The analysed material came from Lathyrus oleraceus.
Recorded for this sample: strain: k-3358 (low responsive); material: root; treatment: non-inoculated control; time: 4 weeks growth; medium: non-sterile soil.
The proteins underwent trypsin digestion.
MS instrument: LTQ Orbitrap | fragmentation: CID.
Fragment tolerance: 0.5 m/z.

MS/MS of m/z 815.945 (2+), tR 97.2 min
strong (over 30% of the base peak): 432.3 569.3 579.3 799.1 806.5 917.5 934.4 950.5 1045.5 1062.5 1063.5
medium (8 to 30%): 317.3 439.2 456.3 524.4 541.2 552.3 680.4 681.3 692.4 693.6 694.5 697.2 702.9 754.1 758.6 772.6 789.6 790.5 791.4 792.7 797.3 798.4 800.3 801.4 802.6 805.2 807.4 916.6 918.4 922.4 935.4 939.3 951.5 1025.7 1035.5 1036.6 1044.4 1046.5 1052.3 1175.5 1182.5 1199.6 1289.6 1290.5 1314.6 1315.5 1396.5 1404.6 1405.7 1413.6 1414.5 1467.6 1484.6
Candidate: LLDNIQQNLFDVAK
Confidence: very strong
Modifications: none
Theoretical neutral mass: 1629.8726 Da
Matched intensity: 67%
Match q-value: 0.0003
Source protein: proline--tRNA ligase (KIW84_030807, A0A9D4XU55)
Neutral mass: 1629.875 Da
Residues whose order the peaks leave open: none
Matched peaks: 1062.5 (y9), 1045.5 (y9-NH3), 806.5 (y7), 934.4 (y8), 579.3 (y5), 1063.5 (y9 iso1), 432.3 (y4), 569.3 (b5), 1046.5 (y9-NH3 iso1), 692.4 (y6), 552.3 (b5-NH3), 702.9 (y12++), 680.4 (b6-NH3), 1413.6 (b12), 1404.6 (y12), 1314.6 (b11), 1044.4 (y9-H2O), 1175.5 (y10), 1035.5 (b9-NH3), 935.4 (y8 iso1), 1289.6 (y11), 697.2 (b6), 1182.5 (b10-NH3), 439.2 (b4-NH3), 317.3 (y3), 1484.6 (b13), 1199.6 (b10), 1315.5 (b11 iso1), 807.4 (y7 iso1), 1467.6 (b13-NH3), 1414.5 (b12 iso1), 541.2 (a5), 1036.6 (b9-NH3 iso1), 456.3 (b4), 939.3 (b8), 922.4 (b8-NH3), 1290.5 (y11 iso1), 1405.7 (y12 iso1)